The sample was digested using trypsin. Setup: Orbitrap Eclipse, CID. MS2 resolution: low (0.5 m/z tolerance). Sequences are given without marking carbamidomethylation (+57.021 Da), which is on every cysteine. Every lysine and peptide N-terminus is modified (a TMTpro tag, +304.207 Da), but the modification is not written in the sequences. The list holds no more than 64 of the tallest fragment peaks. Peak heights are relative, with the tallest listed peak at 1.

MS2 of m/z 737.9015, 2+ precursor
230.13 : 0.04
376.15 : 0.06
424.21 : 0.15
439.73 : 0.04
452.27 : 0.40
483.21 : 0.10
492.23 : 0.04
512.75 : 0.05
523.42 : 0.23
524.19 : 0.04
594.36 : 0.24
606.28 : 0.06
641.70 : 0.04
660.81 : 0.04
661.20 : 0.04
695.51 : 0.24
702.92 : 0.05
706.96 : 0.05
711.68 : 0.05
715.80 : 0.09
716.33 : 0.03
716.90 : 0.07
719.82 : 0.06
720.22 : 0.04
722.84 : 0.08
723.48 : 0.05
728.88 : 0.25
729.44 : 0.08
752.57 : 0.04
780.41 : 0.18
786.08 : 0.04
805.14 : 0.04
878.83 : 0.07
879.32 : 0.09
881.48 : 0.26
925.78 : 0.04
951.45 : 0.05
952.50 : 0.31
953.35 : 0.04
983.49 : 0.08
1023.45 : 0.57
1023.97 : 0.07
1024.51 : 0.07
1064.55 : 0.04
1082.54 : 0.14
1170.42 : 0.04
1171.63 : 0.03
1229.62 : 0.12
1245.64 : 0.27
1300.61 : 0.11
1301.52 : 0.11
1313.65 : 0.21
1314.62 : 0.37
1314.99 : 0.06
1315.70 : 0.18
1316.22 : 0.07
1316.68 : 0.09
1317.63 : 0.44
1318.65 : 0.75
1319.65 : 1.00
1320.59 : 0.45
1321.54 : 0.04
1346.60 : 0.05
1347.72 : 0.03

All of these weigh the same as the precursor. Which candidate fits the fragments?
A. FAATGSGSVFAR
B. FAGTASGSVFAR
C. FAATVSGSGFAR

A
A count of matched b and y ions gives 16 for A, 12 for B and 12 for C.

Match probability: 0.99
Assigned peaks:
  376.15 y3-NH3
  424.21 a1
  452.27 b1
  492.23 y4
  523.42 b2
  594.36 b3
  695.51 b4
  723.48 y7
  728.88 p-H2O^2
  752.57 b5
  780.41 y8
  881.48 y9
  952.50 y10
  953.35 y10 13C
  983.49 b8
  1023.45 y11
  1064.55 b9-H2O
  1082.54 b9
  1229.62 b10
  1300.61 b11
  1301.52 b11 13C